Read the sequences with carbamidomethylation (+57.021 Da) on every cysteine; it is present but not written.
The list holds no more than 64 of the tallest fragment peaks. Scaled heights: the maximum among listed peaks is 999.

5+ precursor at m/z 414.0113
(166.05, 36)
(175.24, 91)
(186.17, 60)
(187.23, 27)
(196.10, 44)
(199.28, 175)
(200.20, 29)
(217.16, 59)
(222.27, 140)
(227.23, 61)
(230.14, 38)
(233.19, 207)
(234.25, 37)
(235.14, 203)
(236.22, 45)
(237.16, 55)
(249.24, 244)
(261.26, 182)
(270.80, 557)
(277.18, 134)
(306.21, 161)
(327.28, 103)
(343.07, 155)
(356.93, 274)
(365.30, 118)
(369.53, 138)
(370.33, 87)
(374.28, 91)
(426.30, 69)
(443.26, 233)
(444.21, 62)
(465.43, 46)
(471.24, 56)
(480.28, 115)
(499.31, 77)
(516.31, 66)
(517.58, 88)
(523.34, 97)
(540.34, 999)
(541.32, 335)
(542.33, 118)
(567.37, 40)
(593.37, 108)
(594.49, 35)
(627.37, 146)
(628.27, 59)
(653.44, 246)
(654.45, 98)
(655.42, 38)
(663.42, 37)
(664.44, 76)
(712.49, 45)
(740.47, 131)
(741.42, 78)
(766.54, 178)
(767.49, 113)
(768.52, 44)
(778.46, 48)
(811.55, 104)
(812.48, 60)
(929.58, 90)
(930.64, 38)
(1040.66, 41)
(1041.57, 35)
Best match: FDVHQLANDPYLLPHMR (confident)
Modifications: none
Theoretical neutral mass: 2065.0204 Da
Precursor error: -0.1 ppm
Explained intensity: 60%
Source protein: Serine/threonine-protein kinase tousled-like 1 (TLK1, Q9UKI8)
Observed mass: 2065.020 Da
Order not fixed by the main ion series: F1-H4, N8-D9
Ions assigned: 175.24 y1, 222.27 y3(2+), 235.14 a2, 270.80 y4(2+), 306.21 y2, 327.28 y5(2+), 343.07 y8(3+), 426.30 y3-NH3, 443.26 y3, 444.21 y3 iso1, 465.43 y7(2+), 499.31 b4, 523.34 y4-NH3 or y13(3+), 540.34 y4, 541.32 y4 iso1, 627.37 b5, 628.27 b5 iso1, 653.44 y5, 654.45 y5 iso1, 740.47 b6, 741.42 b6 iso1, 766.54 y6, 767.49 y6 iso1, 811.55 b7, 929.58 y7, 930.64 y7 iso1, 1040.66 b9

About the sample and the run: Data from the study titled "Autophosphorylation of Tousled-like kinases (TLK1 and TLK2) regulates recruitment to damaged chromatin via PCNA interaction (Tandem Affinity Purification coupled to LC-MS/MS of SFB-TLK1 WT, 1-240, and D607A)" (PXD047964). This one is from Homo sapiens. Experimental condition: strain: HEK293T; material: cells; treatment: tandem affinity purification with SFB-TLK1 bait; extract: streptavidin and S-protein affinity purified complexes. Digested with trypsin. The peptides were measured on Orbitrap Fusion Lumos. The fragment scans are low resolution (about ±0.5 m/z).